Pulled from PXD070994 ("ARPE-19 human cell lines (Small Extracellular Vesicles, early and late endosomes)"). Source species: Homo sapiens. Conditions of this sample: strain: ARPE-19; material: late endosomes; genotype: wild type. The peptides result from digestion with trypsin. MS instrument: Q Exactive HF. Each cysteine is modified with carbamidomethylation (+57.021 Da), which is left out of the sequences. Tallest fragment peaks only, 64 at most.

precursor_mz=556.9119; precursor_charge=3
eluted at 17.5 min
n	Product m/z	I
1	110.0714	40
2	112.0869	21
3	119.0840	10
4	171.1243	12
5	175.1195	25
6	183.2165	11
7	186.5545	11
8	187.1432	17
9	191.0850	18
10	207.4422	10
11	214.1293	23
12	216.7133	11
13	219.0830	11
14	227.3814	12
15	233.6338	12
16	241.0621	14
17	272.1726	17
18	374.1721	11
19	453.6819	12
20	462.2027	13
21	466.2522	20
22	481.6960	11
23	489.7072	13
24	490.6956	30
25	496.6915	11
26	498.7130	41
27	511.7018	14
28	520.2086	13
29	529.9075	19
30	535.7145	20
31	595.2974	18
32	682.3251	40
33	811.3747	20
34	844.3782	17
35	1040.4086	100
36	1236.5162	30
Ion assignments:
m/z 175.1195: y(1)
m/z 272.1726: y(2)
m/z 466.2522: y(4)
m/z 233.6338: y(4)++
m/z 595.2974: y(5)
m/z 682.3251: y(6)
m/z 811.3747: y(7)
m/z 1236.5162: y(10)
m/z 219.0830: b(2)
m/z 191.0850: a(2)
m/z 110.0714: immonium H
m/z 112.0869: immonium R-NH3
Peptide call: M[+15.9949]ATLHCQESEGHPR, probability 0.99
Monoisotopic mass: 1667.7144 Da; Explained intensity: 37%; Source protein: Junctional adhesion molecule C (JAM3, Q9BX67); Residues: 155-168; Protein's organism: Homo sapiens; Stretches of unproven order: M1-A2, T3-L4, H5-Q7, G11-H12